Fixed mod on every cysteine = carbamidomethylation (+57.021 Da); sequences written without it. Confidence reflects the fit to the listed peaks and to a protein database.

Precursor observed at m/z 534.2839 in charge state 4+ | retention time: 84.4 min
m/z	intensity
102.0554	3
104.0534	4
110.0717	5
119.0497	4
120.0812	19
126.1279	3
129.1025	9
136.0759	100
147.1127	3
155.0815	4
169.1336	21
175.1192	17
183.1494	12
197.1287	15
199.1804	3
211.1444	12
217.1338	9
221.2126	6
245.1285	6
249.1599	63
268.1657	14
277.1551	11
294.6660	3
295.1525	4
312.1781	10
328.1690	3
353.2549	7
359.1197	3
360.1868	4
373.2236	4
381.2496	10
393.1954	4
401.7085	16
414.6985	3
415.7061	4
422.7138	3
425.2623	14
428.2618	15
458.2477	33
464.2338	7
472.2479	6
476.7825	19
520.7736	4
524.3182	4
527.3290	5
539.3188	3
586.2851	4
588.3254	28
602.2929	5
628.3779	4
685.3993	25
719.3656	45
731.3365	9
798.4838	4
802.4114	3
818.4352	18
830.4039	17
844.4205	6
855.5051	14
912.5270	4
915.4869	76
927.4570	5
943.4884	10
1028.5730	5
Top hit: LYPFKNDEVLPVMYIHR (confidence 99%)
PTMs: none
Monoisotopic mass: 2133.1081 Da
Intensity explained: 69%
Bonds covered: 9 of 16
Protein: Smad nuclear-interacting protein 1 (SNIP1, Q8TAD8)
Residues: 261-277
Neutral mass: 2133.106 Da
Residues the ladder does not order: L1-Y2, P3-V9
Marked peaks:
102.0554	3	imm(E)
104.0534	4	imm(M)
110.0717	5	imm(H)
119.0497	4	?
120.0812	19	imm(F)
126.1279	3	?
129.1025	9	?
136.0759	100	imm(Y)
147.1127	3	?
155.0815	4	?
169.1336	21	int PV-CO
175.1192	17	y1
183.1494	12	int LP-CO
197.1287	15	int PV
199.1804	3	?
211.1444	12	int LP
217.1338	9	int PF-CO
221.2126	6	?
245.1285	6	int PF
249.1599	63	a2
268.1657	14	?
277.1551	11	b2
294.6660	3	y4^2+
295.1525	4	y2-NH3
312.1781	10	y2
328.1690	3	int PVM
353.2549	7	?
359.1197	3	int NDE
360.1868	4	y5^2+
373.2236	4	int PFK
381.2496	10	?
393.1954	4	?
401.7085	16	?
414.6985	3	?
415.7061	4	?
422.7138	3	?
425.2623	14	y3
428.2618	15	?
458.2477	33	y7^2+
464.2338	7	?
472.2479	6	?
476.7825	19	?
520.7736	4	?
524.3182	4	?
527.3290	5	?
539.3188	3	?
586.2851	4	?
588.3254	28	y4
602.2929	5	int PFKND
628.3779	4	?
685.3993	25	?
719.3656	45	y5
731.3365	9	int PFKNDE
798.4838	4	?
802.4114	3	?
818.4352	18	y6
830.4039	17	?
844.4205	6	?
855.5051	14	?
912.5270	4	?
915.4869	76	y7
927.4570	5	?
943.4884	10	?
1028.5730	5	y8

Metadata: The origin of the sample is Homo sapiens. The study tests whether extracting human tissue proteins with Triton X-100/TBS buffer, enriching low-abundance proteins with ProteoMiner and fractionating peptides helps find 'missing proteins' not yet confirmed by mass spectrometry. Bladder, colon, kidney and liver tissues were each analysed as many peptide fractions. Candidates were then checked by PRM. Recorded for this sample: material: bladder tissue; method: LC-MS/MS, Q Exactive HF. Digestion was done with trypsin. Fragmentation | HCD.